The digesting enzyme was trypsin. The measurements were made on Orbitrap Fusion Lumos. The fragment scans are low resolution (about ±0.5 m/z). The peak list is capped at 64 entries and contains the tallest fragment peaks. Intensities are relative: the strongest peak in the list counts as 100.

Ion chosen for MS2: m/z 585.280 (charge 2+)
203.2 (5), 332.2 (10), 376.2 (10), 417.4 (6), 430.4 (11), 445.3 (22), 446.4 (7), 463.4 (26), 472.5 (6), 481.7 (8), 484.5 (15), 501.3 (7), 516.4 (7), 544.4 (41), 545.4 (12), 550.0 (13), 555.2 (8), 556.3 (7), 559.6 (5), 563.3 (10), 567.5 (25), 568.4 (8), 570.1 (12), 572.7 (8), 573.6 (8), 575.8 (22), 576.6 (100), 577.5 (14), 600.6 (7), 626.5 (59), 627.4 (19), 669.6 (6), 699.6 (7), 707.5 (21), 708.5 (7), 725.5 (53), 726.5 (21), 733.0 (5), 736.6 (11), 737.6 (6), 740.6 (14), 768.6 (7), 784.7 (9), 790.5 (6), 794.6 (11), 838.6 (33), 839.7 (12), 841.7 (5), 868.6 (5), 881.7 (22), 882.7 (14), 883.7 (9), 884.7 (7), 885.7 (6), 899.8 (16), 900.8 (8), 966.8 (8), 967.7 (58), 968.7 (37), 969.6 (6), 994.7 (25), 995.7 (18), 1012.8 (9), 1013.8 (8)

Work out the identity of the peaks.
[(203.2, "b2"), (332.2, "b3"), (376.2, "y3"), (417.4, "a4"), (445.3, "b4"), (463.4, "y4"), (484.5, "y8^2+"), (516.4, "a5"), (544.4, "b5"), (545.4, "b5 iso1"), (550.0, "y9^2+"), (576.6, "precursor-H2O^2+"), (626.5, "y5"), (627.4, "y5 iso1"), (707.5, "b6"), (725.5, "y6"), (726.5, "y6 iso1"), (794.6, "b7"), (838.6, "y7"), (839.7, "y7 iso1"), (967.7, "y8"), (968.7, "y8 iso1")]

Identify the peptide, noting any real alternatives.
1. AMEIVYSNDK [99%]

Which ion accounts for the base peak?
Peak at m/z 576.6, assigned precursor-H2O^2+: the whole peptide after loss of water.

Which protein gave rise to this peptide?
Carbamoyl phosphate synthase arginine-specific large chain, chloroplastic (SELMODRAFT_440891, D8RF71), residues 830 to 839 (shared; other genes: 1).